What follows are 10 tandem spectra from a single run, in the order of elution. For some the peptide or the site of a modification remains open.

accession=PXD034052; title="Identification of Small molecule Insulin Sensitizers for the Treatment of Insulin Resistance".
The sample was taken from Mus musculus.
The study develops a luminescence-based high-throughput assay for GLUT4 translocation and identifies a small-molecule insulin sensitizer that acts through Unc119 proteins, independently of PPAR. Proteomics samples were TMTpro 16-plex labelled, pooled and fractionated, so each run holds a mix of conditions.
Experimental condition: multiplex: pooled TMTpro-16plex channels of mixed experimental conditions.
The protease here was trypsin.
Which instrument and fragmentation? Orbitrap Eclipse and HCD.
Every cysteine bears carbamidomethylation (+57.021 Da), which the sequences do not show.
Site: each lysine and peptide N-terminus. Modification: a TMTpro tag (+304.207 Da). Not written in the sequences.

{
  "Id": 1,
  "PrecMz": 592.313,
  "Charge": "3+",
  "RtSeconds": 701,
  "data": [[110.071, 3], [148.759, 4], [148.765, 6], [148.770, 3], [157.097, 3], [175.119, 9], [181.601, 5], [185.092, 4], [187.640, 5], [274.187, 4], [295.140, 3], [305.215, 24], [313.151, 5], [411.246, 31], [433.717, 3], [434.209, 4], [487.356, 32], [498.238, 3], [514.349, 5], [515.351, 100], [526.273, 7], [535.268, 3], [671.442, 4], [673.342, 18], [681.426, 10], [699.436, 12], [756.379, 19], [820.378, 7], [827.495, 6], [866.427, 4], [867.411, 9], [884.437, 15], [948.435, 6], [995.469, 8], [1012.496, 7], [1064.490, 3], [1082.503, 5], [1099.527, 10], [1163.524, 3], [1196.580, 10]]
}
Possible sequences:
1. PLPSQQM[+15.9949]FDHVR	very strong
Precursor neutral mass: 1773.917 Da
Ion assignments: y1 +R (175.12) | y2 +V (274.19) | y3 +H (411.25) | y4 +D (526.27) | y5 +F (673.34) | y6 +M[+15.9949] (820.38) | y7 +Q (948.44) | y9 +SQ (1163.52) | b2 +PL (515.35) | b4 +PS (699.44) | b5 +Q (827.50) | y6-CH4SO (756.38) | y7-CH4SO (884.44) | y8-CH4SO (1012.50) | y9-CH4SO (1099.53) | y10-CH4SO (1196.58) | b4-H2O (681.43) | a2 (487.36) | a4 (671.44) | int. PS-CO (157.10) | int. PS (185.09) | int. PSQ-H2O (295.14) | int. PSQ (313.15) | immonium H (110.07) | whole tag (305.22)

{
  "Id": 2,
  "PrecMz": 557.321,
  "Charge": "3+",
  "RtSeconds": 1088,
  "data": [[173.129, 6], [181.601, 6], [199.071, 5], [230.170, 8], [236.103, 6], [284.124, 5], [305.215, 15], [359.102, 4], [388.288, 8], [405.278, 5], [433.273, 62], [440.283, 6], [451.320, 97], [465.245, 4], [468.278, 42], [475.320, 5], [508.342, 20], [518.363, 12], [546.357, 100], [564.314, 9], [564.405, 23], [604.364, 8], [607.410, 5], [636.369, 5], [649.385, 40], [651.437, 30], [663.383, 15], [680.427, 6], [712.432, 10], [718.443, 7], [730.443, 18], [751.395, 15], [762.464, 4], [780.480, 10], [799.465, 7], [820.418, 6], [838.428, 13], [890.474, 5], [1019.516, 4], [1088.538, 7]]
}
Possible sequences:
1. QLPSCESLK	very strong
Precursor neutral mass: 1668.941 Da
Specificity: one end was not made by the enzyme
Ion assignments: y1 +K (451.32) | y2 +L (564.41) | y3 +S (651.44) | y4 +E (780.48) | b1 +Q (433.27) | b2 +L (546.36) | b4 +PS (730.44) | b5 +C (890.47) | b6 +E (1019.52) | y4-H2O (762.46) | b4-H2O (712.43) | b7-H2O (1088.54) | a1 (405.28) | a2 (518.36) | whole tag (305.22)

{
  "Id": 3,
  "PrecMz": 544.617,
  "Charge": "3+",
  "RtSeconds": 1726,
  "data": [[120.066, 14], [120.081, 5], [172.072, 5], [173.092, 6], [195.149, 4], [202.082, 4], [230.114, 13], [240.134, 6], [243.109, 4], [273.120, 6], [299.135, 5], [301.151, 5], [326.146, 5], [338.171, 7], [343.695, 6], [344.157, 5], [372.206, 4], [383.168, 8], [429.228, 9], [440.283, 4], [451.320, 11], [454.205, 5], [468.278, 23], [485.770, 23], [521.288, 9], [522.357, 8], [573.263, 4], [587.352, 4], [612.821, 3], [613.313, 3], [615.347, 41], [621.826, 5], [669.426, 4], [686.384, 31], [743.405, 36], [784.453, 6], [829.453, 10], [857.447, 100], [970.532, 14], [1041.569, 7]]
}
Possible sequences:
1. YFAGNLASGGAAGAT	very strong
Precursor neutral mass: 1630.829 Da
Specificity: one end was not made by the enzyme
Ion assignments: y1 +T (120.07) | b1 +Y (468.28) | b2 +F (615.35) | b3 +A (686.38) | b4 +G (743.41) | b5 +N (857.45) | b6 +L (970.53) | b7 +A (1041.57) | y2-H2O (173.09) | y3-H2O (230.11) | y4-H2O (301.15) | y8-H2O (573.26) | a1 (440.28) | a2 (587.35) | a5 (829.45) | int. GN (172.07) | int. SGG (202.08) | int. AGN (243.11) | int. ASGG (273.12) | immonium F (120.08)

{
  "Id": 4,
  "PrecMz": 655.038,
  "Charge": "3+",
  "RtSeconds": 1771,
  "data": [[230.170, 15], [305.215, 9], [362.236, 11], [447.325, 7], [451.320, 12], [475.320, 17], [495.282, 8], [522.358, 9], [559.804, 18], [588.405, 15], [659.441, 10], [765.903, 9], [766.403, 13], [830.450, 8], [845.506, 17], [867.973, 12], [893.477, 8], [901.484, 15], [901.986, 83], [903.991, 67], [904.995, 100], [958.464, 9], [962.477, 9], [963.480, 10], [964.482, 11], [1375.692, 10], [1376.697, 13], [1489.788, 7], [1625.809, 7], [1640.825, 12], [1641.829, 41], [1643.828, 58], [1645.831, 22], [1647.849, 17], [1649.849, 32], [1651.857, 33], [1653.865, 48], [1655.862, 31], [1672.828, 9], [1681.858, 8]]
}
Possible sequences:
1. GILAADESTGSIAK + a sodium ion in place of a proton (+21.982 Da) (site open)	weak
Precursor neutral mass: 1962.092 Da
Ion assignments: y1 +K (451.32) | y2 +A (522.36) | y8++ (559.80) | y11 +AAD (1375.69) | b1 +G (362.24) | b2 +I (475.32) | b3 +L (588.41) | b4 +A (659.44) | b6 +AD (845.51) | a2 (447.33) | whole tag (305.22) | y11 isotope (1376.70)

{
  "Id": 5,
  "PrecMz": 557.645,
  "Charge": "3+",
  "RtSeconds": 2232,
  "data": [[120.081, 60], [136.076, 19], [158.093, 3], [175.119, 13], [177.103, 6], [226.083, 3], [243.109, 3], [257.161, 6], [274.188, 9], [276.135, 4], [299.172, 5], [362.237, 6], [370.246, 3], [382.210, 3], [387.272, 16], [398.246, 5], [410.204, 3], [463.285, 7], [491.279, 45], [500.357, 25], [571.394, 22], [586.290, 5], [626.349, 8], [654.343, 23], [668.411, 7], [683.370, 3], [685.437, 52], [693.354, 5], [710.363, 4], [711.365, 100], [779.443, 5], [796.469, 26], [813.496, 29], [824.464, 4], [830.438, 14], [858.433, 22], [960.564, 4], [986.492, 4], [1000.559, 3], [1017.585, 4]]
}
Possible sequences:
1. GEYGFQNALIVR	strong
2. GEYGFQNAILVR	very weak
Precursor neutral mass: 1669.913 Da
Ion assignments under the best match: y1 +R (175.12) | y2 +V (274.19) | y3 +I (387.27) | y4 +L (500.36) | y5 +A (571.39) | y6 +N (685.44) | y7 +Q (813.50) | y8 +F (960.56) | y9 +G (1017.59) | b1 +G (362.24) | b2 +E (491.28) | b3 +Y (654.34) | b4 +G (711.37) | b5 +F (858.43) | b6 +Q (986.49) | y1-NH3 (158.09) | y2-NH3 (257.16) | y3-NH3 (370.25) | y6-NH3 (668.41) | y7-NH3 (796.47) | y9-NH3 (1000.56) | b4-H2O (693.35) | a2 (463.29) | a3 (626.35) | a4 (683.37) | a5 (830.44) | int. QN (243.11) | int. FQ (276.14) | int. NAL (299.17) | immonium F (120.08) | immonium Y (136.08)

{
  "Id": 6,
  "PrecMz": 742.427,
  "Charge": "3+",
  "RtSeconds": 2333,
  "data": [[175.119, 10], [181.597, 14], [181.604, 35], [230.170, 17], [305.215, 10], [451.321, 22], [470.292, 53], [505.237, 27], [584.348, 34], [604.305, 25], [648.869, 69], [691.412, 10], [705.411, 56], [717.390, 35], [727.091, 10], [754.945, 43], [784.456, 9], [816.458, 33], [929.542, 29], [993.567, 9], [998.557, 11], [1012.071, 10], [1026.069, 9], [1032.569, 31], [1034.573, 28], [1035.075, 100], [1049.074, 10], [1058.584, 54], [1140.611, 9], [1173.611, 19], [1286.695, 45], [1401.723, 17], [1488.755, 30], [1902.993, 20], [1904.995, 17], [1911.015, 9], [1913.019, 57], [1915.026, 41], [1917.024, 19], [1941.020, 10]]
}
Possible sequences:
1. KSDIDEIVLVGGS[+27.9949]TR	weak
2. KSDIDEIVLVGGST[+27.9949]R	very weak
Precursor neutral mass: 2224.259 Da
Ion assignments under the best match: y1 +R (175.12) | y5 (505.24) | y6 +V (604.31) | y7 +L (717.39) | y8 +V (816.46) | y9 +I (929.54) | y10 +E (1058.58) | y11 +D (1173.61) | y12 +I (1286.70) | y13 +D (1401.72) | y14 +S (1488.76) | b3++ +KSD (470.29) | b5++ +ID (584.35) | b6++ +E (648.87) | b7++ +I (705.41) | b8++ +V (754.95) | whole tag (305.22)

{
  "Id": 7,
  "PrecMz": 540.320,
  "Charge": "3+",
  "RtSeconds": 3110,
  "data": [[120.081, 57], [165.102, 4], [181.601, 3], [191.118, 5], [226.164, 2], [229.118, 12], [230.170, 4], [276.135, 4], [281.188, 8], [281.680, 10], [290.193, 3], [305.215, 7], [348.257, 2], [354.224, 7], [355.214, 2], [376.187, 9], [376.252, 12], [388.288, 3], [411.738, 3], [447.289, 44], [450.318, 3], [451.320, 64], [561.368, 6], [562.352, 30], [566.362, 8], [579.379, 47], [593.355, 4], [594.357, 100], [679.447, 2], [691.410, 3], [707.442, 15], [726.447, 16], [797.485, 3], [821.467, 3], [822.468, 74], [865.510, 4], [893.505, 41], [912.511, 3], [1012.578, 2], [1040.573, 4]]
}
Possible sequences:
1. AAFLDAFQK	very strong
Precursor neutral mass: 1617.938 Da
Specificity: one end was not made by the enzyme
Ion assignments: y1 +K (451.32) | y1++ (226.16) | y2 +Q (579.38) | y2++ (290.19) | y3 +F (726.45) | y4 +A (797.49) | y5 +D (912.51) | b1 +A (376.25) | b2 +A (447.29) | b3 +F (594.36) | b4 +L (707.44) | b5 +D (822.47) | b6 +A (893.51) | b7 +F (1040.57) | y2-H2O (561.37) | y2-NH3 (562.35) | y2-NH3++ (281.68) | y3-NH3++ (355.21) | a1 (348.26) | a3 (566.36) | a4 (679.45) | a6 (865.51) | a7 (1012.58) | int. LD (229.12) | int. FQ (276.14) | int. FLD (376.19) | immonium F (120.08) | whole tag (305.22)

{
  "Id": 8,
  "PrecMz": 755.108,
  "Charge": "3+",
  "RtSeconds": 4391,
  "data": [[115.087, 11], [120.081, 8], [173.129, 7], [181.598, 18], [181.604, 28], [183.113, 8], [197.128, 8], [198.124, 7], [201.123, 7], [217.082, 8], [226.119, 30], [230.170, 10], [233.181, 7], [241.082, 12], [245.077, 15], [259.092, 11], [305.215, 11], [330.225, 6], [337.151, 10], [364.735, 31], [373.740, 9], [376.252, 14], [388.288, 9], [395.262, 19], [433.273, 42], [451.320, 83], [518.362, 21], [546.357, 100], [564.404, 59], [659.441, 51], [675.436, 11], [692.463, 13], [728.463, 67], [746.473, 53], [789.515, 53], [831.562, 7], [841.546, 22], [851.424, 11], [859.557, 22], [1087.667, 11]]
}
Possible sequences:
1. AGIISLLDEEEPQLK	very strong
Precursor neutral mass: 2262.302 Da
Specificity: one end was not made by the enzyme
Ion assignments: y1 +K (451.32) | y2 +L (564.40) | y3 +Q (692.46) | y4 +P (789.52) | y4++ (395.26) | b1 +A (376.25) | b2 +G (433.27) | b3 +I (546.36) | b4 +I (659.44) | b5 +S (746.47) | b6 +L (859.56) | b8 +LD (1087.67) | y3-NH3 (675.44) | b5-H2O (728.46) | b6-H2O (841.55) | a3 (518.36) | a6 (831.56) | int. IS-CO (173.13) | int. IS-H2O (183.11) | int. PQ-CO (198.12) | int. IS (201.12) | int. DE-CO (217.08) | int. PQ (226.12) | int. EE-H2O (241.08) | int. DE (245.08) | int. EE (259.09) | whole tag (305.22)

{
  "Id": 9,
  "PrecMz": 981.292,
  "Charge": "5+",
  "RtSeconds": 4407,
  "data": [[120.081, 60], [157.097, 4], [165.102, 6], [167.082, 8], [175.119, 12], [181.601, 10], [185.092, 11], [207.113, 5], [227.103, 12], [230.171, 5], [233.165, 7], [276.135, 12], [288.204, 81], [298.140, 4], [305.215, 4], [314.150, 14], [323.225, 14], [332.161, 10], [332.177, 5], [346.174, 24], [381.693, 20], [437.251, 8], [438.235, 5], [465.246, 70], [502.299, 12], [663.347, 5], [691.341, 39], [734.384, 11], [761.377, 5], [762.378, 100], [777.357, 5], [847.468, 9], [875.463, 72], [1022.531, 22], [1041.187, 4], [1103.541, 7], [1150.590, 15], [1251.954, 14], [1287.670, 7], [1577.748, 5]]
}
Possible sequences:
1. FRCPEALFQPSFLGMESCGIHETTFNSIMKCDVDIR picked at isotope +1	weak
Precursor neutral mass: 4901.424 Da (M+1 peak)
Ion assignments: y1 +R (175.12) | y2 +I (288.20) | y4 +VD (502.30) | y6 +CD (777.36) | int. PEA (298.14) | int. PSF-H2O (314.15) | int. PSF (332.16) | immonium F (120.08) | whole tag (305.22)

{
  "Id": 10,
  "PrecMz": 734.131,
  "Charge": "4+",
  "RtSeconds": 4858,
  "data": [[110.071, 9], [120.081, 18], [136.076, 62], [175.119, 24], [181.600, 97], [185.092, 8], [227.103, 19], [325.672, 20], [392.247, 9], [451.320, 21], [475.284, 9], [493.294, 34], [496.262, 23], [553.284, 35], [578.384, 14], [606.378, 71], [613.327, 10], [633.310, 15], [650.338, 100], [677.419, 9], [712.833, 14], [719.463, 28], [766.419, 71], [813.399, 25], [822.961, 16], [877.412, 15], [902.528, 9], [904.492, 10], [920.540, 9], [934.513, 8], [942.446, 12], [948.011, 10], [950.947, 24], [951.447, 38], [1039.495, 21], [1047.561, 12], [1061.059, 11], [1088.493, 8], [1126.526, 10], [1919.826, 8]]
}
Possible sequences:
1. STLINSLFLTDLYSPEYPGPSHR + a sodium ion in place of a proton (+21.982 Da) (site open)	strong
Precursor neutral mass: 2932.495 Da
Ion assignments: y1 +R (175.12) | y4 +PSH (496.26) | y5 +G (553.28) | y6 +P (650.34) | y6++ (325.67) | y7 +Y (813.40) | y8 +E (942.45) | y9 +P (1039.50) | y10 +S (1126.53) | y15++ (877.41) | y16++ +F (950.95) | b1 +S (392.25) | b2 +T (493.29) | b3 +L (606.38) | b4 +I (719.46) | b6 +NS (920.54) | y6-NH3 (633.31) | b2-H2O (475.28) | b6-H2O (902.53) | a3 (578.38) | int. SP (185.09) | int. PE (227.10) | immonium H (110.07) | immonium F (120.08) | immonium Y (136.08) | y16++ isotope (951.45)